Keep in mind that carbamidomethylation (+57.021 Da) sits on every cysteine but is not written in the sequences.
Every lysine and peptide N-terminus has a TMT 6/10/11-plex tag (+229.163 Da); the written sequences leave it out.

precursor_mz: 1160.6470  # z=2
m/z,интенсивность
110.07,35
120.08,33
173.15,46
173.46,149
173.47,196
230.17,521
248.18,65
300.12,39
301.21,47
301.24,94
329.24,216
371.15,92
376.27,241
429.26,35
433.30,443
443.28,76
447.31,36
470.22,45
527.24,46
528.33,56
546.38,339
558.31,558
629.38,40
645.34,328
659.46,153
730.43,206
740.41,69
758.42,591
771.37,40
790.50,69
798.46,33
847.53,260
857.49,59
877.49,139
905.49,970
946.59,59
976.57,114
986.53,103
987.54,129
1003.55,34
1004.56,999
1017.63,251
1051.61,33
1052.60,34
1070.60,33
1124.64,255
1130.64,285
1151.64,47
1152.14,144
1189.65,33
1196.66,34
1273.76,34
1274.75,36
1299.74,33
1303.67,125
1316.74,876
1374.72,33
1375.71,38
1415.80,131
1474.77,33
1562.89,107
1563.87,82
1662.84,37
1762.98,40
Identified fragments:
ion	m/z
y1 +K	376.27
y2 +G	433.30
y3 +I	546.38
y4 +I	659.46
y5 +M	790.50
y6 +G	847.53
y7 +V	946.59
y8 +A	1017.63
y11 +PSD	1316.74
y12 +V	1415.80
y13 +F	1562.89
y15 +SI	1762.98
b1 +V	329.24
b2 +N	443.28
b3 +D	558.31
b4 +S	645.34
b5 +I	758.42
b6 +F	905.49
b7 +V	1004.56
b10 +PSD	1303.67
b5-H2O	740.41
b7-NH3	987.54
a1	301.24
a5	730.43
a6	877.49
a7	976.57
prec-H2O^2+	1151.64
prec-NH3^2+	1152.14
int. PSD	300.12
int. PSDA	371.15
int. PSDAV	470.22
int. PSDAVG	527.24
immonium F	120.08
whole tag	230.17
Rank 1: VNDSIFVPSDAVGMIIGK (prob. 99%)
Modifications: only the fixed ones
Elemental formula: C99[13C]8H176N22[15N]2O30S
Calculated mass: 2319.2914 Da
Precursor error: -5.1 ppm
Backbone bonds with an ion: 15 of 17
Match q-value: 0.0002
Protein match: K Homology domain-containing protein (CTHT_0000680, G0RYV2)
Organism: Chaetomium thermophilum
Order not shown by the fragments: P8-D10

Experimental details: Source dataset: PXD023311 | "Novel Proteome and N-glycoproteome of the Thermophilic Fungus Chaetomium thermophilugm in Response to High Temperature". This sample is of Thermochaetoides thermophila origin. Conditions of this sample: strain: CGMCC 3.17990; material: mycelium; medium: CCM medium; time: 3 days growth; temperature: 30, 50 and 55 °C mixed in one TMT set; fraction: 14. Peptides were produced with trypsin as the protease. Recorded with HCD fragmentation (instrument: Q Exactive Plus).